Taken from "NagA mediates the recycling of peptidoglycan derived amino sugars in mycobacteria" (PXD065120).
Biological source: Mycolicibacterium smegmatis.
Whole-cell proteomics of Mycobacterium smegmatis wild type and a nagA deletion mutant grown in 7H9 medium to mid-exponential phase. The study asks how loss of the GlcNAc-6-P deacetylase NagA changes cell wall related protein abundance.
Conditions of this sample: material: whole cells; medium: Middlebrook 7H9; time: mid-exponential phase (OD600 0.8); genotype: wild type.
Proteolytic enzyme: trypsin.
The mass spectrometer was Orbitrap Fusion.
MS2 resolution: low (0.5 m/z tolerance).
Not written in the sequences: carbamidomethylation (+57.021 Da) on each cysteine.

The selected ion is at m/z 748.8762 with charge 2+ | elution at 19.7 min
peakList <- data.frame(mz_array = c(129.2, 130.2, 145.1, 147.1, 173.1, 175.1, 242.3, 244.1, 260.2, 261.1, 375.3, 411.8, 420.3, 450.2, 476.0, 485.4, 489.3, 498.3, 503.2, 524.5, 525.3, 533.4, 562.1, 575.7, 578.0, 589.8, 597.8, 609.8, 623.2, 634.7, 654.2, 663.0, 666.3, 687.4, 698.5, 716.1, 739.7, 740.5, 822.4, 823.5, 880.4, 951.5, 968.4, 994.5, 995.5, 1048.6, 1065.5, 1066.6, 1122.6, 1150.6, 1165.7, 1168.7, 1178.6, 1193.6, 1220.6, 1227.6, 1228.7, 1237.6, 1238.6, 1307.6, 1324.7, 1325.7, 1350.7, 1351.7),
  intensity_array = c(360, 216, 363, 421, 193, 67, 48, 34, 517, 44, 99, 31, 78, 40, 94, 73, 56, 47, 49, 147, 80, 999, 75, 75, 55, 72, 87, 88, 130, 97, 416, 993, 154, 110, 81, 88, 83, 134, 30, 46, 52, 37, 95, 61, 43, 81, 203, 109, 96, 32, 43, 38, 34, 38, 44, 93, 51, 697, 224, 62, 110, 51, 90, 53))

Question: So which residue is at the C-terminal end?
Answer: K (lysine).

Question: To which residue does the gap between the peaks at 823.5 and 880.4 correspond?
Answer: Observed 56.9, residue mass 57.0, matched to glycine (G).

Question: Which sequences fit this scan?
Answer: TAPPRENGGNQDIK (99%)

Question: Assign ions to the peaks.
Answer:
147.1,y1+
260.2,y2+
375.3,y3+
503.2,y4+
1227.6,y11+
1324.7,y12+
663.0,y12++
698.5,y13++
173.1,b2+
823.5,b8+
880.4,b9+
994.5,b10+
1122.6,b11+
1237.6,b12+
1350.7,b13+
129.2,y1-H2O+
485.4,y4-H2O+
1307.6,y12-NH3+
1220.6,b12-NH3+
145.1,a2+
739.7,prec-H2O++
995.5,b10+ iso1
1228.7,y11+ iso1
1238.6,b12+ iso1
1325.7,y12+ iso1
1351.7,b13+ iso1

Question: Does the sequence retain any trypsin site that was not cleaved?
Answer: After R5; 1 in total.

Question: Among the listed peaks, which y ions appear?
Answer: y1, y2, y3, y4, y11, y12 and y13.

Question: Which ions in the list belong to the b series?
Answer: b2, b8, b9, b10, b11, b12 and b13.

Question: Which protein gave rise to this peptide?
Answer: Formamidase (MSMEI_4264, I7FH52), residues 223 to 236.